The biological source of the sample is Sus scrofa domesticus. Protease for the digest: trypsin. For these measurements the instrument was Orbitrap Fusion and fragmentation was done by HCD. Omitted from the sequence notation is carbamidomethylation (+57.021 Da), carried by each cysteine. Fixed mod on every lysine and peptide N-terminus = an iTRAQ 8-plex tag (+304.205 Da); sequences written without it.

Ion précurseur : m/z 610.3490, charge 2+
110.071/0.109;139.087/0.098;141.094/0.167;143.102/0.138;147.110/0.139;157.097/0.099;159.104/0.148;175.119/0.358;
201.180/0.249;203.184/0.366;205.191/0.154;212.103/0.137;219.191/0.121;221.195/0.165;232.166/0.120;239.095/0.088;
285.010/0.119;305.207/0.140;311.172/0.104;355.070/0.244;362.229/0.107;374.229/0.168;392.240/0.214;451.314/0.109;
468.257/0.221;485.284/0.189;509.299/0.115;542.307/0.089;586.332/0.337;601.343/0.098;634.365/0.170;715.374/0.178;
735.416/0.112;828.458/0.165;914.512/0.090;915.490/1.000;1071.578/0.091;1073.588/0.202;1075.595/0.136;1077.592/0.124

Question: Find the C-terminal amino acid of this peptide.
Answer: It is arginine (R).

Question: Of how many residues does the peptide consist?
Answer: The peptide is 8 residues long.

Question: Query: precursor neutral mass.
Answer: 1218.683 Da [(m/z − 1.00728) × 2].

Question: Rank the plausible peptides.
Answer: SIETPNVR
Confidence: 0.99

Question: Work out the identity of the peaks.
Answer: {"175.119": "y1", "311.172": "int PNV", "468.257": "y4-NH3", "485.284": "y4", "586.332": "y5", "601.343": "p-H2O 2+", "715.374": "y6", "735.416": "b4", "828.458": "y7"}

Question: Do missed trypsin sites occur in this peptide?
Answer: No.

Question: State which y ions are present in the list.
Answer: y1, y4, y5, y6 and y7.